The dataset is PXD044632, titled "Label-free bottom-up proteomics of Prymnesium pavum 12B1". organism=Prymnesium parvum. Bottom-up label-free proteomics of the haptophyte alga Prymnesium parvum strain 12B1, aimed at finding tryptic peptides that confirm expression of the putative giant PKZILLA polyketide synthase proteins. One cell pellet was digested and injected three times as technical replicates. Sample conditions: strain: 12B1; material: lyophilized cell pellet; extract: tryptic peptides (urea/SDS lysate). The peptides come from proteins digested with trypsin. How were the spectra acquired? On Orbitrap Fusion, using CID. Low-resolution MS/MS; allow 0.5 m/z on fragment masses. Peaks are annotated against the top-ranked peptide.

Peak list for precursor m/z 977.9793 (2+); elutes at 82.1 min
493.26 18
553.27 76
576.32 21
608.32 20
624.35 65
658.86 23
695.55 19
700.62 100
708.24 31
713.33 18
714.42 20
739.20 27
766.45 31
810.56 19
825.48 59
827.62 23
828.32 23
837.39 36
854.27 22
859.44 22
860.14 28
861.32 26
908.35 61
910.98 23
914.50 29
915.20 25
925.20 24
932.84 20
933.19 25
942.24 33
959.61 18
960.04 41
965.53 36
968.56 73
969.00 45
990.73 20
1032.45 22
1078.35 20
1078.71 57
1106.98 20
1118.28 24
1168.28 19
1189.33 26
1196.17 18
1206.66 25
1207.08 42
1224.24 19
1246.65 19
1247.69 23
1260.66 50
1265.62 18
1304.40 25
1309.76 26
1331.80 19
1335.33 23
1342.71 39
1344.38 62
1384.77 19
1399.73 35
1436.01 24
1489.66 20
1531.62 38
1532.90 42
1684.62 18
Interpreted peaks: y4+ (553.27); y5+ (624.35); y7+ (766.45); y8+ (837.39); b7-H2O+ (859.44); y9+ (965.53); prec-H2O++ (968.56); y10+ (1078.71); y11+ (1206.66); b11+ (1260.66); b12+ (1331.80); b13-H2O+ (1384.77); b14+ (1489.66)
Plausible peptides:
1. EQYVTQQLQAAAASQYR (99%)
Modifications: none | Molecular formula: C84H131N25O29 | Error: -5.3 ppm | Bonds covered: 9 of 16 | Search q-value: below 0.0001